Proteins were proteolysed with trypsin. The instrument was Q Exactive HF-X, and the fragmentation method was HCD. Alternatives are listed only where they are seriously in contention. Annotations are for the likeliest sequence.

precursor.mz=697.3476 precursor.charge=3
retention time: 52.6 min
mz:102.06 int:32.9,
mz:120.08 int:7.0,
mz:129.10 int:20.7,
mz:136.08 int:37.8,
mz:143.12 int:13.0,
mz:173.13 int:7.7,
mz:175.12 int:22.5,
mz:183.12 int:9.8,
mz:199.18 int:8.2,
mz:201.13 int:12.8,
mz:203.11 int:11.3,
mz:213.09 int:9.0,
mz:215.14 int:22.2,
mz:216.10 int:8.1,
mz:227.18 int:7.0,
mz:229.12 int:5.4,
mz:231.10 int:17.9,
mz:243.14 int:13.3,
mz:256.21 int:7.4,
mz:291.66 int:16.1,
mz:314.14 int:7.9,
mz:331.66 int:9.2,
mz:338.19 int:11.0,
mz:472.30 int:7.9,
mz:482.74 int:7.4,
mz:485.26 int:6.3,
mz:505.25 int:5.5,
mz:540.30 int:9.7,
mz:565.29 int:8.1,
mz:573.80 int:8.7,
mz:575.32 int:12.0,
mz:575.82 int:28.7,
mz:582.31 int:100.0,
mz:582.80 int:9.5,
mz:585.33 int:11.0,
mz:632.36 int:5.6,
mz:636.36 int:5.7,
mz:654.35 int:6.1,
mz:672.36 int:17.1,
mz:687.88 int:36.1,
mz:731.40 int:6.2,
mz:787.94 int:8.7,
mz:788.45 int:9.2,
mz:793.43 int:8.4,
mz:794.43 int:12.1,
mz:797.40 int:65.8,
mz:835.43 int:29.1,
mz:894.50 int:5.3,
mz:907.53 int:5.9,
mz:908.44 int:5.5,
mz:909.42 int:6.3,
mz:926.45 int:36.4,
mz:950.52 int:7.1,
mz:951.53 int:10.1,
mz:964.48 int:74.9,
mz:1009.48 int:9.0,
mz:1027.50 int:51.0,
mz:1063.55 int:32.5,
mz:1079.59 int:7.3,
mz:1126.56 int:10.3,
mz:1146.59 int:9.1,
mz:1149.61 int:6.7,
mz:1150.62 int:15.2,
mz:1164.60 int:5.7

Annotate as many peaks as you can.
582.31 → y4+
964.48 → b8+
797.40 → y6+
1027.50 → y8+
136.08 → immonium Y
926.45 → y7+
102.06 → immonium E
1063.55 → b9+
835.43 → b7+
175.12 → y1+
231.10 → int(TE)
672.36 → b6+
291.66 → y4++
201.13 → int(VT)
203.11 → int(TE-CO)
338.19 → y2+
585.33 → b5+
1126.56 → y9+
183.12 → int(VT-H2O)
582.80 → b10++
1146.59 → b10-H2O+
213.09 → int(TE-H2O)
1009.48 → y8-H2O+
573.80 → b10-H2O++
565.29 → y4-NH3+
216.10 → int(TN)
173.13 → int(VT-CO)
482.74 → b8++
120.08 → immonium F
909.42 → y7-NH3+
485.26 → y3+
654.35 → b6-H2O+
1164.60 → b10+
505.25 → y8-H2O++
908.44 → y7-H2O+
229.12 → int(LD)

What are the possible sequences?
1. KLDLDSYEVTETNPFYR, probability 0.99

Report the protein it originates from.
Class Ib ribonucleoside-diphosphate reductase assembly flavoprotein NrdI (nrdI, A0AAW9K4C6, Carnobacterium maltaromaticum), residues 18 to 34.

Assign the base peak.
m/z 582.31: y4+, the last 4 residues (PFYR), charge 1+.